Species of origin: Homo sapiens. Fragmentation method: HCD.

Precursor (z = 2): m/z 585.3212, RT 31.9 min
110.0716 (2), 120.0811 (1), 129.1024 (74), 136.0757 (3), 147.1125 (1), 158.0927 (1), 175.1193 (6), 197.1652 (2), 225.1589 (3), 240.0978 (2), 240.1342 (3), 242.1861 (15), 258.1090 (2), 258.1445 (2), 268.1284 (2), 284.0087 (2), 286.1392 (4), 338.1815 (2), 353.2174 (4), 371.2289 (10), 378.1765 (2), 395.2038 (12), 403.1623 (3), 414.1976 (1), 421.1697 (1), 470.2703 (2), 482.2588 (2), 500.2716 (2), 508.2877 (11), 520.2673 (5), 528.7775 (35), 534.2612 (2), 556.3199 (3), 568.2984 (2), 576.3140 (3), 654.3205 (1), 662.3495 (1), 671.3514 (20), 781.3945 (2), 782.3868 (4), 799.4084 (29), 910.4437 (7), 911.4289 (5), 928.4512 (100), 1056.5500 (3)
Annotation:
* 136.0757 = Y immonium
* 158.0927 = y1-17
* 175.1193 = y1
* 225.1589 = b2-17
* 240.0978 = int EQ-18
* 240.1342 = int KE-18
* 242.1861 = b2
* 258.1090 = int EQ
* 258.1445 = int KE
* 338.1815 = y2
* 353.2174 = b3-18
* 371.2289 = b3
* 378.1765 = y3-17
* 395.2038 = y3
* 403.1623 = int EQY-18
* 421.1697 = int EQY
* 482.2588 = b4-17
* 508.2877 = y4
* 520.2673 = y8-17(2+)
* 528.7775 = y8(2+)
* 576.3140 = precursor-18(2+)
* 654.3205 = y5-17
* 662.3495 = b5
* 671.3514 = y5
* 782.3868 = y6-17
* 799.4084 = y6
* 910.4437 = y7-18
* 911.4289 = y7-17
* 928.4512 = y7
* 1056.5500 = y8
Sequence: LKEQYLGYR
Est. probability: 0.99
Modifications: none
Elemental formula: C54H84N14O15
Calculated monoisotopic mass: 1168.6241 Da
Bond coverage: 8 of 8
Source protein: Nucleoporin p58/p45 (NUP58, Q9BVL2)
Residues: 413-421
Neutral mass: 1168.628 Da